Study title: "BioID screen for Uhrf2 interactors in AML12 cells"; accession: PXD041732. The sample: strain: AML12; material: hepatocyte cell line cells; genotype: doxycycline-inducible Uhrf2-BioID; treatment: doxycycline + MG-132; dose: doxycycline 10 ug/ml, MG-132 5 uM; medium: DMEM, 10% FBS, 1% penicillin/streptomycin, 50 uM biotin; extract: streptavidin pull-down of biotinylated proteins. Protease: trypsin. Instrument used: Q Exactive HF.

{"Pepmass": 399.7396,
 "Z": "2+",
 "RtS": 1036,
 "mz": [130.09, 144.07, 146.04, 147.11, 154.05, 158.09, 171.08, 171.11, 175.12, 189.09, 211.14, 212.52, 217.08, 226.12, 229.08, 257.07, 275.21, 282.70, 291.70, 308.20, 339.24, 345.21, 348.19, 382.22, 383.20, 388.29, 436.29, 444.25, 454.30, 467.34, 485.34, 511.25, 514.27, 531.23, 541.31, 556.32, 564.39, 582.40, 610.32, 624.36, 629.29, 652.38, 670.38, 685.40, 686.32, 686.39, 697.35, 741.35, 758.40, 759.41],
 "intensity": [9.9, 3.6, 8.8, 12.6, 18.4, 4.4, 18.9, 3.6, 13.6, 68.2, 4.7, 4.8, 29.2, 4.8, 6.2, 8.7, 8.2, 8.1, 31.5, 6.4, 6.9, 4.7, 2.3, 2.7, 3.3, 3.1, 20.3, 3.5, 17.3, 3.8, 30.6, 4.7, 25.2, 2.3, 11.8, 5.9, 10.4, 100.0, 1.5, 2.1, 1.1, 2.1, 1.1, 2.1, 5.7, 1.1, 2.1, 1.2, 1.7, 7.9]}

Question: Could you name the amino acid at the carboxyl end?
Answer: Lysine, written K.

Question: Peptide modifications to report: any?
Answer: No modification to report.

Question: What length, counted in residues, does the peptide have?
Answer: A total of 7 residues.

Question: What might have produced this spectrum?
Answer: SEPPLKK, probability 0.99

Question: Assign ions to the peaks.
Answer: 147.11 y_1; 275.21 y_2; 388.29 y_3; 485.34 y_4; 582.40 y_5; 291.70 y_5++; 217.08 b_2; 130.09 y_1-NH3; 467.34 y_4-H2O; 189.09 a_2; 211.14 int. PL; 308.20 int. PPL; 339.24 int. PLK; 436.29 int. PPLK

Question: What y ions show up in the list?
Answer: y1, y2, y3, y4 and y5.

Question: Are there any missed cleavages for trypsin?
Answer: 1: after K6.